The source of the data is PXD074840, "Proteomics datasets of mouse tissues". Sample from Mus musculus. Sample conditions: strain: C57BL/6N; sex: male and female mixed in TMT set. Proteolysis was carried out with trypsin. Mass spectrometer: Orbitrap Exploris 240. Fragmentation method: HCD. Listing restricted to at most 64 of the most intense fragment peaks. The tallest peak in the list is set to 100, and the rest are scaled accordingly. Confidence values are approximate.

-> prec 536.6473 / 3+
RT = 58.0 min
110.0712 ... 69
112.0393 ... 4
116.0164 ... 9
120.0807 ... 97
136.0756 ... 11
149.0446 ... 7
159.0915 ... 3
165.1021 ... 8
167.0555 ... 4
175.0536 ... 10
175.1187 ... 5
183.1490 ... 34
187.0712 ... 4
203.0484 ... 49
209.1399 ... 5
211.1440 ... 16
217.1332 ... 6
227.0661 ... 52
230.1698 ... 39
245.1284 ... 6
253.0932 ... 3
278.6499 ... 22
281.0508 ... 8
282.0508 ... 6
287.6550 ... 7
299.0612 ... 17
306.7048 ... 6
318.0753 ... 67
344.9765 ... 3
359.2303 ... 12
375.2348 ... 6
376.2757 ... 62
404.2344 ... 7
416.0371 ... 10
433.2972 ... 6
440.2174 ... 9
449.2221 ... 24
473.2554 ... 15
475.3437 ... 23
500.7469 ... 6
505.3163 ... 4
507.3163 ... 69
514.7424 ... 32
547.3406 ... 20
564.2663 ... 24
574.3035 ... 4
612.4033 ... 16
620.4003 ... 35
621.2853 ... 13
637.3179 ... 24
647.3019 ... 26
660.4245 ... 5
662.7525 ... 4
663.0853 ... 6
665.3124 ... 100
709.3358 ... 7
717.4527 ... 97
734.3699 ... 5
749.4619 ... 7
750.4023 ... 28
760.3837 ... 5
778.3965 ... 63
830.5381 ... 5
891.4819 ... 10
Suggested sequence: (tmt)-SSC(cam)TIIPLMK(tmt)
Certainty: 0.99
Mods: a TMT 6/10/11-plex tag on the N-terminus, carbamidomethylation on C3 and a TMT 6/10/11-plex tag on K10
Elemental formula: C65[13C]8H128N14[15N]2O19S2
Calculated mass: 1606.9192 Da
Precursor mass error: +0.5 ppm
Matched intensity: 44%
Cleavages seen: 8 of 9
Protein: Fatty acid synthase (Fasn, P19096)
Residues: 777-786
Measured neutral mass: 1606.920 Da
Order taken from the database: S1-S2
Explained peaks:
230.1698 tag ion
359.2303 y4(2+)
376.2757 y1
404.2344 b2
507.3163 y2
564.2663 b3
620.4003 y3
637.3179 a4
647.3019 b4-H2O
665.3124 b4
717.4527 y4
750.4023 a5
760.3837 b5-H2O
778.3965 b5
830.5381 y5
891.4819 b6